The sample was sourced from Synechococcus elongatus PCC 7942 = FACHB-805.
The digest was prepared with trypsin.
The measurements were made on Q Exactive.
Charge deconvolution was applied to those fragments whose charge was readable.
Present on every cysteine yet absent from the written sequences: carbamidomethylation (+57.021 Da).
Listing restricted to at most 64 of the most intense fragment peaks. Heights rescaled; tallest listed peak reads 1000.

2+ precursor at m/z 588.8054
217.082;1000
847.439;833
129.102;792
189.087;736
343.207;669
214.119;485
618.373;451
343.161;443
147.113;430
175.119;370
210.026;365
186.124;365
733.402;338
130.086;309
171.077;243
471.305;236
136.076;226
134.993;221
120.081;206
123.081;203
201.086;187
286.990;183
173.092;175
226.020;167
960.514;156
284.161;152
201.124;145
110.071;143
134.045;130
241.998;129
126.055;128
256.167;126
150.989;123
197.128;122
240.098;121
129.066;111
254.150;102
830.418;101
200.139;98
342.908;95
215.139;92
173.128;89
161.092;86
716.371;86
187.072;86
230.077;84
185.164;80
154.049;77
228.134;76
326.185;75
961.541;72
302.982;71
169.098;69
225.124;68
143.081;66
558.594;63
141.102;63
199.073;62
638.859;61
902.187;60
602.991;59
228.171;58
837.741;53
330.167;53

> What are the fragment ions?
y1	175.119
y3	343.207
y4	471.305
y5	618.373
y6	733.402
y7	847.439
b2	217.082
b3	330.167
y3-NH3	326.185
y6-NH3	716.371
y7-NH3	830.418
b2-H2O	199.073
a2	189.087
int(PA-CO)	141.102
int(PA)	169.098
int(IN-CO)	200.139
int(IN)	228.134
int(ND)	230.077
int(IND)	343.161
imm F	120.081

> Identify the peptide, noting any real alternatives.
SEINDFKPAR
Match probability: 0.99
Lower-ranked matches: n/a

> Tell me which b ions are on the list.
b2 and b3.

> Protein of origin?
Circadian clock oscillator protein KaiC (kaiC, Q79PF4), residues 365 to 374.